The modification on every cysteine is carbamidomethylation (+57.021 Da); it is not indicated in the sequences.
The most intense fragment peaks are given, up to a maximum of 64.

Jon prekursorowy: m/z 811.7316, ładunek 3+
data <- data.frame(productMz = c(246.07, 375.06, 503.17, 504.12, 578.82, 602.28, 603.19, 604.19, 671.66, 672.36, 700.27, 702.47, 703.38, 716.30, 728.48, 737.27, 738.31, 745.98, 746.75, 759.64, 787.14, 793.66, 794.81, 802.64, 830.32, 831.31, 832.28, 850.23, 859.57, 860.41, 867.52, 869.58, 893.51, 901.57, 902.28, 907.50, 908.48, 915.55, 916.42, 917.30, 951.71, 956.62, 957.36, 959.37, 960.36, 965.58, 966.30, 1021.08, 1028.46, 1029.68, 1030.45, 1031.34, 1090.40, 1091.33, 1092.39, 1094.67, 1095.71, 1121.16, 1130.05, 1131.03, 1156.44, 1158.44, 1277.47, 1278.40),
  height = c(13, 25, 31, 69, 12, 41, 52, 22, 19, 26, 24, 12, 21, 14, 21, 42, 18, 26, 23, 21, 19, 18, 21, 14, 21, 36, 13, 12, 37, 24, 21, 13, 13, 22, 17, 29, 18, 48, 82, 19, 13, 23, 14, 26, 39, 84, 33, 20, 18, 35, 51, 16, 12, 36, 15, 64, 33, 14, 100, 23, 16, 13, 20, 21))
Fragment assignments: 246.07 is y2, 375.06 is y3, 504.12 is y4, 603.19 is y5, 716.30 is y6, 831.31 is y7, 960.36 is y8, 1091.33 is y9, 1277.47 is y11, 703.38 is y12^2, 759.64 is y13^2, 867.52 is y15^2, 700.27 is b6, 1028.46 is b9, 1156.44 is b10, 578.82 is b10^2, 671.66 is b12^2, 737.27 is b13^2, 859.57 is b15^2, 916.42 is b16^2, 965.58 is b17^2, 1030.45 is b18^2, 1094.67 is b19^2, 1130.05 is b20^2, 728.48 is b13-18^2, 1021.08 is b18-18^2, 1121.16 is b20-18^2, 604.19 is y5 13C, 832.28 is y7 13C, 1092.39 is y9 13C, 1278.40 is y11 13C
Candidate: KLETDISQIQGEMEDIVQ[Deamidated]EAR [95%]
Error: -0.5 ppm | Backbone bonds with an ion: 13 of 20 | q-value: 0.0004 | Measured neutral mass: 2432.173 Da | Stretches of unproven order: K1-I6, S7-Q8, G11-E12

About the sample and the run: Digest: trypsin. How were the ions fragmented? By CID. The fragment scans are low resolution (about ±0.5 m/z).